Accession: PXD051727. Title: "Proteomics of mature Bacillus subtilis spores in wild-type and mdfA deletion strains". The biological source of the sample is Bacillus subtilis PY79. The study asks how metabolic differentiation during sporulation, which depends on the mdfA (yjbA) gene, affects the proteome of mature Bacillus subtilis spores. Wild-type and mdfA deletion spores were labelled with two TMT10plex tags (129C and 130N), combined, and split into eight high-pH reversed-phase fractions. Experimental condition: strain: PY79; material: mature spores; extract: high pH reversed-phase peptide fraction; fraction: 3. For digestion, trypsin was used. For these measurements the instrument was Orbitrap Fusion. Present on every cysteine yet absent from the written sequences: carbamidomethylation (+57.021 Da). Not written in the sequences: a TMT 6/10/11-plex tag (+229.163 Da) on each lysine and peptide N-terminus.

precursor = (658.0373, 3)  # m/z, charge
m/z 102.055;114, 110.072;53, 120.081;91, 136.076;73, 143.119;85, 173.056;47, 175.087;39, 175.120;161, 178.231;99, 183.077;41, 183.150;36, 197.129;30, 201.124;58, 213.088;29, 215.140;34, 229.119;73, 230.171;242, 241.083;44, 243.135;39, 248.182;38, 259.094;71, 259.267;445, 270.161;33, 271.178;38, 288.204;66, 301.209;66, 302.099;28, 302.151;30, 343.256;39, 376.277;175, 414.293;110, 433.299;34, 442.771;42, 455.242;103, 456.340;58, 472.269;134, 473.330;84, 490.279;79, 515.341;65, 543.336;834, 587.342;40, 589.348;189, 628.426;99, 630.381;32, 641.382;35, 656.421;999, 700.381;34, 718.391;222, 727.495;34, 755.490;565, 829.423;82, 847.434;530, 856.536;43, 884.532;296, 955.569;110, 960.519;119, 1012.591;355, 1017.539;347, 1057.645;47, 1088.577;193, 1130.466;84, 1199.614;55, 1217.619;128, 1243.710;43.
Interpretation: ALEIVEAGIEEVW(ox)IR (0.90)
Modifications: oxidation on W13
Elemental formula: C87[13C]4H147N20[15N]O27
Theoretical neutral mass: 1971.0880 Da
Precursor error: +1.1 ppm
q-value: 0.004
Protein: DNA-directed RNA polymerase subunit beta' (rpoC, P37871)
Position in protein: 873-887
Precursor neutral mass: 1971.090 Da
Fragment annotation:
102.055,imm. E
175.120,y(1)
201.124,VE-CO internal
215.140,LE-CO internal
229.119,VE internal
230.171,whole tag
241.083,EE-H2O internal
243.135,LE internal
259.094,EE internal
271.178,y(2)-NH3
288.204,y(2)
301.209,b(1)
302.151,VW(ox) internal
414.293,b(2)
472.269,y(3)-H2O
490.279,y(3)
515.341,a(3)
543.336,b(3)
589.348,y(4)
628.426,a(4)
656.421,b(4)
700.381,y(5)-H2O
718.391,y(5)
727.495,a(5)
755.490,b(5)
829.423,y(6)-H2O
847.434,y(6)
856.536,a(6)
884.532,b(6)
955.569,b(7)
960.519,y(7)
1012.591,b(8)
1017.539,y(8)
1088.577,y(9)
1199.614,y(10)-H2O
1217.619,y(10)